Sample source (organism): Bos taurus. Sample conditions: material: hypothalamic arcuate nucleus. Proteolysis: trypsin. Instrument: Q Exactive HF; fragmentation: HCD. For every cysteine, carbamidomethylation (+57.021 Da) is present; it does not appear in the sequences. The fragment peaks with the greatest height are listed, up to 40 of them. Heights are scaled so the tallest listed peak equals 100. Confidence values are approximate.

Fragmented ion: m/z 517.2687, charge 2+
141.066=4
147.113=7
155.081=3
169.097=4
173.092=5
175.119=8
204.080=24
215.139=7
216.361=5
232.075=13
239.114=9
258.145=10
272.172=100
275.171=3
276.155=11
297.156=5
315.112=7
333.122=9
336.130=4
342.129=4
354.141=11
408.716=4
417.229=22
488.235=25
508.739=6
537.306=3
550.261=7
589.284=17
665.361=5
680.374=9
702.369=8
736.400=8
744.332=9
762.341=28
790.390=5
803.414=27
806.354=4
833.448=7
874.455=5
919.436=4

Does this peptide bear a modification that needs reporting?
No reportable modification.

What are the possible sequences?
EAPAQVYQK - high

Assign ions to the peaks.
y1 at 147.113, a2 at 173.092, y2-NH3 at 258.145, y2 at 275.171, y7-NH3^2+ at 408.716, y7^2+ at 417.229, y4 at 537.306, y5 at 665.361, y6 at 736.400, y7 at 833.448
Likely interfering peptide: HTDPVPDPR, 2+, precursor 517.26. Ions: y1 at 175.119, b2 at 239.114, y2 at 272.172, b3 at 354.141, b5 at 550.261, y6 at 680.374, b7 at 762.341